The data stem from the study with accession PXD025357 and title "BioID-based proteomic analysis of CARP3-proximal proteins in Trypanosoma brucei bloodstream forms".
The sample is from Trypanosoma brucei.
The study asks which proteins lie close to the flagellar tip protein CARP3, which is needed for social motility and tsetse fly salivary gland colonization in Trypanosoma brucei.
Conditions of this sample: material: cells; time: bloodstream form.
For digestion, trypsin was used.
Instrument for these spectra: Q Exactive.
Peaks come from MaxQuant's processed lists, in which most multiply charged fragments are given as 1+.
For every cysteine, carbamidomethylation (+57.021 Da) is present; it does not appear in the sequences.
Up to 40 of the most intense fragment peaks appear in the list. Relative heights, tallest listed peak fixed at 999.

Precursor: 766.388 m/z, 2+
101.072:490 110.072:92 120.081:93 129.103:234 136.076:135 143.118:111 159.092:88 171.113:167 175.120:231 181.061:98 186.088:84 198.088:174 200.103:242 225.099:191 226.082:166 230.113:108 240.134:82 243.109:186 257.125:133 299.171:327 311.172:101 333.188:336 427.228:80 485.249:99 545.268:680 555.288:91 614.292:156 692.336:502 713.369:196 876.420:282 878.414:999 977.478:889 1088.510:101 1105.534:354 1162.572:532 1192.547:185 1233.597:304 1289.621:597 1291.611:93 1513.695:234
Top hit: VAQAGQVWFPDSAR (confidence 0.99)
Matched intensity: 67%; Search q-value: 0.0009; From protein: Acetyl-CoA carboxylase, putative (Tb08.10K10.720, Q57YR7); Location: 1863-1876; Species: Trypanosoma brucei; Neutral mass: 1530.761 Da; Order not fixed by the main ion series: V1-A2, P10-D11, S12-A13
Peaks accounted for: 101.07 is Imm-Q, 120.08 is Imm-F, 143.12 is a2, 159.09 is Imm-W, 171.11 is b2, 175.12 is y1, 186.09 is int. GQ, 200.10 is int. AQ, 257.13 is int. QAG, 299.17 is b3, 333.19 is y3, 427.23 is b5, 545.27 is y5, 555.29 is b6, 692.34 is y6, 878.41 is y7, 977.48 is y8, 1088.51 is y9-NH3, 1105.53 is y9, 1162.57 is y10, 1233.60 is y11